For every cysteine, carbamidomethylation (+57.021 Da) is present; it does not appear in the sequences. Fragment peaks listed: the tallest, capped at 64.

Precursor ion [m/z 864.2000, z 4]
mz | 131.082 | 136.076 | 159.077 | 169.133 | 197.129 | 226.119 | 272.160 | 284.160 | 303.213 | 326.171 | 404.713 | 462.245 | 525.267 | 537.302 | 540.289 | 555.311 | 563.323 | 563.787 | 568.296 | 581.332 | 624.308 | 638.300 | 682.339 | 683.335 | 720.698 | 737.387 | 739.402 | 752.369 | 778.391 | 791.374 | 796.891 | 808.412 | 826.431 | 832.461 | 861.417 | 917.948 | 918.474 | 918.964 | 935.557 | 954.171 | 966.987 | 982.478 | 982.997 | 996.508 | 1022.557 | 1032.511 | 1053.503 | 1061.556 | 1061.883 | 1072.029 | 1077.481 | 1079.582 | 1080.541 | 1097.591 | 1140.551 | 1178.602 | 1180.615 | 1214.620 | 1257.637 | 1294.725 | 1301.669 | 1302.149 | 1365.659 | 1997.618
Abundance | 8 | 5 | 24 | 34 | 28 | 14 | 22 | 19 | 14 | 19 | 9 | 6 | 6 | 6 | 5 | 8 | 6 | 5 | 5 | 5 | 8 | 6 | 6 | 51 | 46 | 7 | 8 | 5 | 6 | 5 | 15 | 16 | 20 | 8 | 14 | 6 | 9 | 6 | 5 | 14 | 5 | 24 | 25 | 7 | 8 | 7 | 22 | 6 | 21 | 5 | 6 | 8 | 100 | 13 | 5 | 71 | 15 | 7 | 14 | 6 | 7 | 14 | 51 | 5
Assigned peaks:
303.213  y2 +RK
1053.503  y9
1140.551  y10 +S
1365.659  y12 +PQ
683.335  y12++
796.891  y14++ +NL
861.417  y15++ +E
917.948  y16++ +I
982.478  y17++ +E
1080.541  y19++ +PV
720.698  y19+++
1178.602  y21++ +PV
1257.637  y23++ +SA
159.077  b2 +SA
272.160  b3 +L
555.311  b6 +PVS
739.402  b8 +PS
1097.591  b12
1072.029  y19-NH3++
537.302  b6-H2O
1079.582  b12-H2O
131.082  a2
169.133  internal-PV-CO
197.129  internal-PV
226.119  internal-PQ
284.160  internal-PVS
326.171  internal-PVE
568.296  internal-PVEIE
581.332  internal-PVSPSI
682.339  internal-PVEIEN
Possible identities:
#1 SALPVSPSISSAPVPVEIENLPQSPGTDQHDRK picked at isotope +1 (0.90)
Mods: none | Theoretical neutral mass: 3451.7583 Da | Bonds covered: 15 of 32 | Organism: Homo sapiens | Residues whose order the peaks leave open: S1-A2, P4-S6, P7-S8, I9-S10, S11-A12, P13-V14, P15-V16, N20-L21, P22-Q23, P25-D31, R32-K33

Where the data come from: Species: Homo sapiens. Proteolysis was carried out with trypsin. Fragmentation mode: HCD.